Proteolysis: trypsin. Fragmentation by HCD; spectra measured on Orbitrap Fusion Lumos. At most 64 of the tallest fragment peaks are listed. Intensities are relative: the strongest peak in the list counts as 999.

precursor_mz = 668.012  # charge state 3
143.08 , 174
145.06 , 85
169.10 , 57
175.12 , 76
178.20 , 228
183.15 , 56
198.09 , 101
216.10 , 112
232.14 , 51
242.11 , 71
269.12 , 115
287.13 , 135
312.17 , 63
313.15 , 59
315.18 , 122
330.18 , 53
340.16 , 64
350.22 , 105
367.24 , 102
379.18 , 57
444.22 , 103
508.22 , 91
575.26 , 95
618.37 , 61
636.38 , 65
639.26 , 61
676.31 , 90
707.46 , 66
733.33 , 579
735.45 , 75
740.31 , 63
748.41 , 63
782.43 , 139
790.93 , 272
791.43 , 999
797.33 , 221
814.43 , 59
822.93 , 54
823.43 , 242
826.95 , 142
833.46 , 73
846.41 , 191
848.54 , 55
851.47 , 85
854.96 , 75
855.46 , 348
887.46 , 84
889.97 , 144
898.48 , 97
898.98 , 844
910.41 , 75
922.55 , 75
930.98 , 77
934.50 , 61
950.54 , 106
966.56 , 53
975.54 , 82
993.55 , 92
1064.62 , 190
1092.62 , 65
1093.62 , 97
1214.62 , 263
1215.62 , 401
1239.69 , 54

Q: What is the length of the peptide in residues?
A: 20 residues long.

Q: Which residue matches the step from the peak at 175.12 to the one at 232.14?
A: The match is glycine (G): gap 57.02, residue mass 57.02.

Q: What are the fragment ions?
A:
  175.12 y1
  232.14 y2
  379.18 y3
  508.22 y4
  639.26 y5
  740.31 y6
  797.33 y7
  910.41 y8
  822.93 y15^2
  143.08 b2
  287.13 b4
  993.55 b11
  1092.62 b12
  315.18 y3-64
  444.22 y4-64
  575.26 y5-64
  676.31 y6-64
  733.33 y7-64
  846.41 y8-64
  1214.62 y12-64
  790.93 y15-64^2
  269.12 b4-18
  340.16 b5-18
  975.54 b11-18
  1064.62 a12

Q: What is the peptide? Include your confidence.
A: AASGAPLRPATVLGTMEM[+15.9949]GR (98%)

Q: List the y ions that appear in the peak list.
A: y1, y2, y3, y4, y5, y6, y7, y8 and y15.

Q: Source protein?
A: Aflatoxin B1 aldehyde reductase member 2 (Akr7a2, Q8CG76), residues 38 to 57.